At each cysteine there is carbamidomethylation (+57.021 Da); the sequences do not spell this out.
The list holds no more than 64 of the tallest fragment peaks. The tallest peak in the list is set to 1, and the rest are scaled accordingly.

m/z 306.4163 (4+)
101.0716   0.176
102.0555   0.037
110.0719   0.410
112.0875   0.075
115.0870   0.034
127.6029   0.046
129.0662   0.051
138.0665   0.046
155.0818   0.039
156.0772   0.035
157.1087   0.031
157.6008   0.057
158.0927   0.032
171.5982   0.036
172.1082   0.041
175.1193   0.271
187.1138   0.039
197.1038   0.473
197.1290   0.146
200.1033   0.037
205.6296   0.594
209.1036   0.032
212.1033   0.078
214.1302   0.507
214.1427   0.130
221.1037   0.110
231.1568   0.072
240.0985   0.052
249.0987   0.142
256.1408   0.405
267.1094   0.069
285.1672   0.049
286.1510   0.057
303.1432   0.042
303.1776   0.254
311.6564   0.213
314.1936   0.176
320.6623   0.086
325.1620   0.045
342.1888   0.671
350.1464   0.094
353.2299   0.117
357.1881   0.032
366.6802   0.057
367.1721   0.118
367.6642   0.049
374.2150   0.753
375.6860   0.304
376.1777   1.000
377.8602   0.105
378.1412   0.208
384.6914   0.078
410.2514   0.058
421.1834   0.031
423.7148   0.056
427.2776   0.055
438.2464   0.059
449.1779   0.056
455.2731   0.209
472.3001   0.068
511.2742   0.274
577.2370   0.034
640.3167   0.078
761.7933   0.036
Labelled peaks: 175.1193 y1 +R, 303.1776 y2 +Q, 374.2150 y3 +A, 511.2742 y4 +H, 256.1408 y4++, 640.3167 y5 +E, 320.6623 y5++, 384.6914 y6++ +Q, 214.1302 b2 +GR, 342.1888 b3 +Q, 171.5982 b3++, 455.2731 b4 +L, 157.1087 y1-H2O, 158.0927 y1-NH3, 285.1672 y2-H2O, 286.1510 y2-NH3, 357.1881 y3-NH3, 311.6564 y5-H2O++, 375.6860 y6-H2O++, 376.1777 y6-NH3++, 197.1038 b2-NH3, 325.1620 b3-NH3, 438.2464 b4-NH3, 314.1936 a3, 427.2776 a4, 172.1082 int. AQ-CO, 200.1033 int. AQ, 209.1036 int. HA, 249.0987 int. EH-H2O, 267.1094 int. EH, 101.0716 imm. Q, 102.0555 imm. E, 110.0719 imm. H, 112.0875 imm. R-NH3
Top hit: GRQLQEHAQR - 0.99
PTMs: none
Monoisotopic mass: 1221.6327 Da
Precursor error: +2.8 ppm
Intensity explained: 73%
From protein: Zinc finger and BTB domain-containing protein 1 (ZBTB1, Q9Y2K1)

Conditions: The sample derives from Homo sapiens. Experimental condition: strain: U2OS; material: cells; extract: SUMO-modified peptides enriched; method: Q Exactive HF, fractionated; fraction: fraction 4. Digestion was done with trypsin. Fragmentation was done with HCD.